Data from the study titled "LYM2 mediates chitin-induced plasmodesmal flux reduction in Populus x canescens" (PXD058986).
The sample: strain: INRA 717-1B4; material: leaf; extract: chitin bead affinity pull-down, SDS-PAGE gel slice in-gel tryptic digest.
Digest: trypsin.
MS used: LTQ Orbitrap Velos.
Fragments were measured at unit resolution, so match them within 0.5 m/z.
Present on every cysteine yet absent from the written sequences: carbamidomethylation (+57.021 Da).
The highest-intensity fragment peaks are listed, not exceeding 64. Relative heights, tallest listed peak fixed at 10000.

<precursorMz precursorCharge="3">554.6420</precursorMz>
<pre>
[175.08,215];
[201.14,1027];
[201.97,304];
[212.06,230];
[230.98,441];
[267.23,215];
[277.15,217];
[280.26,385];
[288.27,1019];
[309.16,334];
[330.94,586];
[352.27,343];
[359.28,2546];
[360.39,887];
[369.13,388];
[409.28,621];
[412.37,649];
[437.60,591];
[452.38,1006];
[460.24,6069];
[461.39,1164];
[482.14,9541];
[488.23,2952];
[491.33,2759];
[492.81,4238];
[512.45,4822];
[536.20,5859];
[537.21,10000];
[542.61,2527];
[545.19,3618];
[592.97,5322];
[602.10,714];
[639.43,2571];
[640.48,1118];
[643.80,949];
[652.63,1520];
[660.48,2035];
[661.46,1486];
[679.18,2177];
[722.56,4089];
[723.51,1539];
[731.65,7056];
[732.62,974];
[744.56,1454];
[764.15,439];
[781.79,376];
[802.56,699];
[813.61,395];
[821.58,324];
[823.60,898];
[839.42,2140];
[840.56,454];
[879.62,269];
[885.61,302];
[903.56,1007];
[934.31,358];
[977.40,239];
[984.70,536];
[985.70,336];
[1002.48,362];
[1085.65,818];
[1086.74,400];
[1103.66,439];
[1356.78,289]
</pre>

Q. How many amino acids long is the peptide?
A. A total of 15 residues.

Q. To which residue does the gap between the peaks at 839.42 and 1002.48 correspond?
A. A residue mass of 163.06, that of tyrosine (Y), matches the observed gap of 163.06.

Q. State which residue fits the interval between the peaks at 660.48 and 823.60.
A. That is a gap of 163.12, so it matches tyrosine (Y) (residue mass 163.06).

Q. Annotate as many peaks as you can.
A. 731.65 y13++, 460.24 y4, 592.97 b11-H2O++, 512.45 y9++, 492.81 b9-H2O++, 722.56 y13-H2O++, 639.43 b6, 359.28 y3, 679.18 b13-H2O++, 839.42 b8, 660.48 y6, 652.63 b12++, 744.56 b14++, 461.39 y4 isotope, 640.48 b6 isotope, 201.14 b2, 288.27 y2, 823.60 y7, 360.39 y3 isotope, 1085.65 b10-H2O, 412.37 y7++, 409.28 b4-H2O, 330.94 y6++, 840.56 b8 isotope, 1103.66 b10, 1086.74 b10-H2O isotope, 1002.48 b9, 1356.78 b13-H2O, 175.08 y1

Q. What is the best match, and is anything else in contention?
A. VTPEVIAEYTVTALR
Confidence: 0.99